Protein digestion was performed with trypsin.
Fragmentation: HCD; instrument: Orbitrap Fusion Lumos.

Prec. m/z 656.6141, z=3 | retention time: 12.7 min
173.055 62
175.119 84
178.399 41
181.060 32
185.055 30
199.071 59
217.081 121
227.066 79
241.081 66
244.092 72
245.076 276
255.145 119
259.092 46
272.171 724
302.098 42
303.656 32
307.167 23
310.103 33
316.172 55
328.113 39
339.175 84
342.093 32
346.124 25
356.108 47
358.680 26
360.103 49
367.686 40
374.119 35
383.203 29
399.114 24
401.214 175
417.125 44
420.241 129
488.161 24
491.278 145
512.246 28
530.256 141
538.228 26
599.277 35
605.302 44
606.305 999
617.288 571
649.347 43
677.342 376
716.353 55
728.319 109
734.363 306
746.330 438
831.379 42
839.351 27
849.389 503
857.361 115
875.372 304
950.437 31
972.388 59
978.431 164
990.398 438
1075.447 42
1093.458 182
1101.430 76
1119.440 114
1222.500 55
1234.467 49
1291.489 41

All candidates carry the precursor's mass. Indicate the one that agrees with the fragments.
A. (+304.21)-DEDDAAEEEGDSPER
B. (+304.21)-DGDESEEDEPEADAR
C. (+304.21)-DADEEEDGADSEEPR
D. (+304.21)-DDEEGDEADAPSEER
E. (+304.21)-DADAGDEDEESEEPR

Answer: E
b and y ions with a match: 3 for A, 2 for B, 8 for C, 3 for D and 20 for E.

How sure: very high, 99%
What each peak is: y1+ (175.119), y2+ (272.171), y3+ (401.214), y4+ (530.256), y5+ (617.288), y6+ (746.330), y7+ (875.372), y8+ (990.398), y9+ (1119.440), y10+ (1234.467), y11+ (1291.489), b1+ (420.241), b2+ (491.278), b3+ (606.305), b4+ (677.342), b5+ (734.363), b6+ (849.389), b7+ (978.431), b8+ (1093.458), b9+ (1222.500), y2-NH3+ (255.145), y3-H2O+ (383.203), y4-H2O+ (512.246), y5-H2O+ (599.277), y6-H2O+ (728.319), y7-H2O+ (857.361), y8-H2O+ (972.388), y9-H2O+ (1101.430), b5-H2O+ (716.353), b6-H2O+ (831.379), b8-H2O+ (1075.447), a4+ (649.347), a7+ (950.437), int(GD) (173.055), int(ES-H2O) (199.071), int(ES) (217.081), int(DE-H2O) (227.066), int(EE-H2O) (241.081), int(DAG) (244.092), int(DE) (245.076), int(EE) (259.092), int(GDE) (302.098), int(EES-H2O) (328.113), int(DED-H2O) (342.093), int(EES) (346.124), int(EDE-H2O) (356.108), int(DED) (360.103), int(EDE) (374.119), int(GDED) (417.125)